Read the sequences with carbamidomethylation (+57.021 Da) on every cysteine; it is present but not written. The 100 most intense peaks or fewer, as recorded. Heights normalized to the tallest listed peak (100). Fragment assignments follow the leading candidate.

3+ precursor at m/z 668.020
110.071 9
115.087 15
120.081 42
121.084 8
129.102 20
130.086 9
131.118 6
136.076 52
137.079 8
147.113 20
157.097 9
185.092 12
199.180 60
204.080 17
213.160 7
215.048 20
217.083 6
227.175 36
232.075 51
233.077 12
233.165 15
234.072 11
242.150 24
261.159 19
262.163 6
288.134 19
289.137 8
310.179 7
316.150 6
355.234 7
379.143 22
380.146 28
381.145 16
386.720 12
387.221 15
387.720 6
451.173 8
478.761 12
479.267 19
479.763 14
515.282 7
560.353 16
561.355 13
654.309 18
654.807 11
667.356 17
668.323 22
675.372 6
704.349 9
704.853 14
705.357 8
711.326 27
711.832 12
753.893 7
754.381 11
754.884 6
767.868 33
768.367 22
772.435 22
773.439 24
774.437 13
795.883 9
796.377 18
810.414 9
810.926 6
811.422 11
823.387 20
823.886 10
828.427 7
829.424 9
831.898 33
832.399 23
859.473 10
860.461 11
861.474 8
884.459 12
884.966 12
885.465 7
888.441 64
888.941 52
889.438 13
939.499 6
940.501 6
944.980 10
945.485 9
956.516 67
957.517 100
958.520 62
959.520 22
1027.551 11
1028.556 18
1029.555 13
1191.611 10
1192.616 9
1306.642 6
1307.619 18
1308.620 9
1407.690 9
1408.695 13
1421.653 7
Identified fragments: 147.113 = y1; 310.179 = y2; 654.309 = y11(2+); 1421.653 = y12; 711.326 = y12(2+); 767.868 = y13(2+); 831.898 = y14(2+); 888.441 = y15(2+); 944.980 = y16(2+); 227.175 = b2; 129.102 = y1-18; 130.086 = y1-17; 823.387 = y14-17(2+); 199.180 = a2; 355.234 = internal LLQ; 136.076 = immonium Y; 137.079 = immonium Y isotope; 654.807 = y11(2+) isotope; 711.832 = y12(2+) isotope; 768.367 = y13(2+) isotope; 823.886 = y14-17(2+) isotope; 832.399 = y14(2+) isotope; 888.941 = y15(2+) isotope; 889.438 = y15(2+) 2nd isotope; 945.485 = y16(2+) isotope
Best candidate: LLLQINPEREPGNMSYK
Estimated probability: 99%
Elemental formula: C88H144N24O27S
Share of listed intensity explained: 33%
Bond coverage: 8 of 16
From protein: Huntingtin (Htt, P42859)
Location: 2574-2590
Neutral mass: 2001.038 Da
Order taken from the database: P7-S15

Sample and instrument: The study covers Homo sapiens and Mus musculus. Proteins were proteolysed with trypsin. Fragmented by HCD.